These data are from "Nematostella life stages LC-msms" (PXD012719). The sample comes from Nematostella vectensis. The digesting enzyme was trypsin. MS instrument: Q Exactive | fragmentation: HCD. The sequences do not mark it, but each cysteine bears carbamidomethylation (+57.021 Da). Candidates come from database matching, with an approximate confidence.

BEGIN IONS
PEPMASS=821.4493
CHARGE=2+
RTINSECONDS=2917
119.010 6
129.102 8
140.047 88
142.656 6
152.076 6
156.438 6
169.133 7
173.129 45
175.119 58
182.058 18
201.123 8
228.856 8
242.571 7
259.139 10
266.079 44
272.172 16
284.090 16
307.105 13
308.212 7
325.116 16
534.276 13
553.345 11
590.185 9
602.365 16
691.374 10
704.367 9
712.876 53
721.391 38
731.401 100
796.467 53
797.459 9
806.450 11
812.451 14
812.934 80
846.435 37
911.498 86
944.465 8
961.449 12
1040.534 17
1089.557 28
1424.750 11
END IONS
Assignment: SIPVRKDDEVQVTR
Reliability: secure, 99%
Calculated monoisotopic mass: 1640.8846 Da
Mass error: -0.3 ppm
Share of listed intensity explained: 66%
Organism: Nematostella vectensis
Measured neutral mass: 1640.884 Da
Residues the ladder does not order: S1-I2, P3-R5, V10-T13
Fragment annotation: a2 = 173.129, y1 = 175.119, b2 = 201.123, y2-NH3 = 259.139, b5 = 553.345, y5 = 602.365, y12-NH3²⁺ = 712.876, y12²⁺ = 721.391, y6 = 731.401, b7 = 796.467, p-H2O²⁺ = 812.451, p-NH3²⁺ = 812.934, y7 = 846.435, b8 = 911.498, y8 = 961.449, b9 = 1040.534, y9 = 1089.557, y12-NH3 = 1424.750